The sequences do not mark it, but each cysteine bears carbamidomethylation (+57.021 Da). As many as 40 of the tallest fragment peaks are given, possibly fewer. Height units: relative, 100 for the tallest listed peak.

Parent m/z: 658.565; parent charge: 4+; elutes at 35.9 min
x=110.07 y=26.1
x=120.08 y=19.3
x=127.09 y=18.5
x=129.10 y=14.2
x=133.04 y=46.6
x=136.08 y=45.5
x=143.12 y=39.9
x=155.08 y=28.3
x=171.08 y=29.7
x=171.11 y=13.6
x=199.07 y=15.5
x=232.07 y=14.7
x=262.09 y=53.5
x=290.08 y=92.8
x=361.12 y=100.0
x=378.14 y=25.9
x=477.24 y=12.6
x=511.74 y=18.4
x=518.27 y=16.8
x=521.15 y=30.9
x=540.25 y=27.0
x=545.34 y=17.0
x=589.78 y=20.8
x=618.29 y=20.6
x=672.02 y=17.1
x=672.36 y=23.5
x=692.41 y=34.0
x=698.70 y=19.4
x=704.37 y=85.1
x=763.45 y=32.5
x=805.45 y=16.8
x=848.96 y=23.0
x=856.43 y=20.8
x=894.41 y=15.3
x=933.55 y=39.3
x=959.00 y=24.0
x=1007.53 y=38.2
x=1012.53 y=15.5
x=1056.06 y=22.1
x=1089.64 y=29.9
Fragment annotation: {"imm H": 110.07, "imm F": 120.08, "internal-PG-CO": 127.09, "y1-H2O": 129.10, "a1": 133.04, "imm Y": 136.08, "internal-GL-CO": 143.12, "internal-PG": 155.08, "internal-GL": 171.11, "internal-AC": 232.07, "a2": 262.09, "b2": 290.08, "b3": 361.12, "b4": 521.15, "y5": 545.34, "y20(3+)": 672.02, "y20(3+)+i": 672.36, "y6": 692.41, "y21(3+)": 704.37, "y7": 763.45, "y16(2+)": 805.45, "y17(2+)": 848.96, "y9": 933.55, "y19(2+)": 959.00, "y20(2+)": 1007.53, "y21(2+)": 1056.06, "y11": 1089.64}
Possible sequences:
#1 CEACPPGYSGPTHQGVGLAFAK[Methyl]ANK (medium)
#2 CEACPPGYSGPTHQGVGLAFAKANK[Methyl] (very low)
Precursor neutral mass: 2630.231 Da

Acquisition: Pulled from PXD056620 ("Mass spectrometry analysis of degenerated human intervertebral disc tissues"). The sample originates from Homo sapiens. Digestion was done with trypsin. Instrument = Q Exactive HF; fragmentation = HCD.